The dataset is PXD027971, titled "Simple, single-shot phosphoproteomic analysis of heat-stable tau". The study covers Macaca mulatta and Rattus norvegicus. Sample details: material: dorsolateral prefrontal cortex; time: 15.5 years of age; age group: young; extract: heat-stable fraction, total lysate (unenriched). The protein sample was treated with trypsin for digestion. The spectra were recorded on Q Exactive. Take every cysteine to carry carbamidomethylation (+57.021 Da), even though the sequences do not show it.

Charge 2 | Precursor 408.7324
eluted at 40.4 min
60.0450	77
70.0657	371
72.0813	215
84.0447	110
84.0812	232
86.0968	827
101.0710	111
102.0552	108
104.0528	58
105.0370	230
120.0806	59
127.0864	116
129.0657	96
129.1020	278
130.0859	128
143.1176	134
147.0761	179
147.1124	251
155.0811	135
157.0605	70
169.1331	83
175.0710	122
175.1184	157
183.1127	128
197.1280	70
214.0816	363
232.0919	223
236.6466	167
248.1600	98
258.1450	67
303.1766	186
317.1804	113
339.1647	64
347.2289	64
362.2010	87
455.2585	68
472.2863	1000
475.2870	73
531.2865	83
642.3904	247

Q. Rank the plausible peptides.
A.
1. SSGLPVTR 0.98

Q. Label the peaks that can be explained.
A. a1 60.0450, immonium P 70.0657, immonium V 72.0813, immonium L/I 86.0968, a2 147.0761, b2-H2O 157.0605, internal PV-CO 169.1331, b2 175.0710, y1 175.1184, internal PV 197.1280, b3-H2O 214.0816, b3 232.0919, y4^2 236.6466, internal SGL 258.1450, y4-NH3 455.2585, y4 472.2863, y6 642.3904

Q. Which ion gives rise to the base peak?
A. The peak at m/z 472.2863 is assigned to y4, which represents the last 4 residues (PVTR), charge 1+.

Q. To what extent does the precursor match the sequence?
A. The theoretical value, m/z 408.7323, yields a relative error of +0.2 ppm.

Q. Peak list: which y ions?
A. y1, y4 and y6.